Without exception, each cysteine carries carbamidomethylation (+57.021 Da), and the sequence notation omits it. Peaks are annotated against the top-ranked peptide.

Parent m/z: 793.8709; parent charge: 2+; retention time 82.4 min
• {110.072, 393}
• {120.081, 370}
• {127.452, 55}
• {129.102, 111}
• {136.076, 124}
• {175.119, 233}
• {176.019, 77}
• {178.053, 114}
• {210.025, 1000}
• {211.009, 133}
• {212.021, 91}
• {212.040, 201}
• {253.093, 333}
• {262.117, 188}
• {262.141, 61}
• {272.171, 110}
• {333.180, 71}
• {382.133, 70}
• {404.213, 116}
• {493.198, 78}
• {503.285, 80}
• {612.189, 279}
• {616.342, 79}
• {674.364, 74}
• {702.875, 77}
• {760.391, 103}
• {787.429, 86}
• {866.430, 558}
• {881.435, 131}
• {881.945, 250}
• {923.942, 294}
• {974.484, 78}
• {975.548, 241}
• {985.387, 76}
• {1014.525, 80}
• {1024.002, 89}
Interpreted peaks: y2 +DK = 262.141, y3 +A = 333.180, y4 +A = 404.213, y5 +V = 503.285, y9 = 975.548, b2 +HD = 253.093, b3 +E = 382.133, b5 +DD = 612.189, b8 +PYL = 985.387, b8++ = 493.198, y1-H2O = 129.102, imm H = 110.072, imm Y = 136.076
What it could be:
  HDEDDPYLVVAADK [near certain, 99%]
Formula: C69H103N17O26; Precursor error: +0.8 ppm; Bonds covered: 8 of 13; Protein: NAD-specific glutamate dehydrogenase (gdhB, Q9HZE0); Taxon: Pseudomonas aeruginosa; Observed mass: 1585.727 Da

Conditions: This one is from Pseudomonas aeruginosa PAO1. The study asks how Pseudomonas aeruginosa changes its proteome when it senses siderophores made by other microbes (xenosiderophores). PAO1 was grown under iron starvation with or without different xenosiderophores, and cell lysates were analysed by shotgun proteomics in biological triplicates. Experimental condition: strain: PAO1; material: cell lysate; medium: iron-starvation medium. The peptides result from digestion with trypsin. Instrument = Q Exactive.